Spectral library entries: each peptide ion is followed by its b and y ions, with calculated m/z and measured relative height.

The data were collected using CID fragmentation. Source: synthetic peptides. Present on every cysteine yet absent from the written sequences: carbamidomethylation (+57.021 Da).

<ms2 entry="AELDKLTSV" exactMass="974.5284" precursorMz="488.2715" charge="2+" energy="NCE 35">
<mz_array>201.087 205.118 274.176 279.150 306.166 314.171 331.690 386.216 388.232 419.250 429.198 429.732 452.753 547.345 557.293 662.372 670.377 771.425 775.456 858.457 904.499</mz_array>
<intensity_array>46 17 1 1 6 10 1 1 10 3 10 10 4 7 5 34 10 28 100 14 1</intensity_array>
<ion>"b2" "y2" "y5^2" "b5^2" "y3" "b3" "y6^2" "b7^2" "y7^2" "y4" "b4" "b8^2" "y8^2" "y5" "b5" "y6" "b6" "b7" "y7" "b8" "y8"</ion>
</ms2>

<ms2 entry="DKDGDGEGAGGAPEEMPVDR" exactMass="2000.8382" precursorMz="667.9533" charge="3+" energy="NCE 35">
<mz_array>195.111 208.592 243.637 244.129 266.106 290.146 309.157 359.138 359.156 373.679 387.649 389.214 416.178 423.167 438.200 451.678 480.189 486.726 515.707 522.245 531.205 550.756 564.234 579.266 588.226 617.308 628.755 643.296 693.276 707.817 717.269 736.328 746.350 758.796 774.290 807.323 822.352 845.327 856.857 875.393 879.865 902.349 914.371 959.370 972.445 1030.407 1043.483 1100.504 1127.460 1157.526 1256.503 1385.545 1516.586</mz_array>
<intensity_array>1 1 3 4 1 1 1 1 1 4 1 3 1 3 3 2 4 100 23 10 3 5 9 11 5 21 9 10 7 2 9 2 14 11 2 25 3 7 2 6 5 8 3 3 39 45 2 2 1 1 1 1 1</intensity_array>
<ion>"y3^2" "b4^2" "y4^2" "b2" "b5^2" "y2" "y5^2" "b7^2" "b3" "y6^2" "b8^2" "y3" "b4" "b9^2" "y7^2" "b10^2" "b11^2" "y8^2" "b12^2" "y9^2" "b5" "y10^2" "b13^2" "y11^2" "b6" "y5" "b14^2" "y13^2" "b15^2" "y14^2" "b7" "y15^2" "y6" "b16^2" "b8" "b17^2" "y17^2" "b9" "b18^2" "y7" "y18^2" "b10" "b19^2" "b11" "y8" "b12" "y9" "y10" "b13" "y11" "b14" "b15" "b16"</ion>
</ms2>

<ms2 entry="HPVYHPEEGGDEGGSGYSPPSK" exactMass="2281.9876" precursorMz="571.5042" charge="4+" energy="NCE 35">
<mz_array>166.102 212.108 234.145 235.119 244.459 249.129 258.145 287.473 317.658 330.487 331.198 334.187 339.676 368.187 368.502 406.844 411.703 428.250 430.706 440.214 468.865 487.872 495.227 497.251 515.282 533.246 535.890 552.249 590.759 609.762 634.310 647.781 651.606 674.284 678.346 683.633 683.957 702.794 712.302 731.305 731.362 735.367 776.824 822.399 825.350 860.405 879.421 884.864 893.879 936.442 989.448 1025.432 1073.472</mz_array>
<intensity_array>1 1 1 2 1 3 4 1 1 2 7 1 8 6 6 1 16 71 4 8 18 18 2 5 100 13 18 5 41 50 11 6 3 37 46 2 2 24 3 53 53 42 1 4 2 1 1 10 1 1 1 1 1</intensity_array>
<ion>"y3^2" "b5^3" "y2" "b2" "b6^3" "b4^2" "y5^2" "b7^3" "b5^2" "b8^3" "y3" "b3" "y6^2" "y7^2" "b10^3" "b11^3" "y8^2" "y4" "b7^2" "y9^2" "b13^3" "b14^3" "b8^2" "b4" "y5" "y11^2" "b16^3" "b10^2" "y12^2" "b11^2" "b5" "y14^2" "b19^3" "b12^2" "y6" "y20^3" "b20^3" "b13^2" "y15^2" "b14^2" "b6" "y7" "y16^2" "y8" "y17^2" "b7" "y9" "b17^2" "y18^2" "y10" "b8" "b20^2" "y21^2"</ion>
</ms2>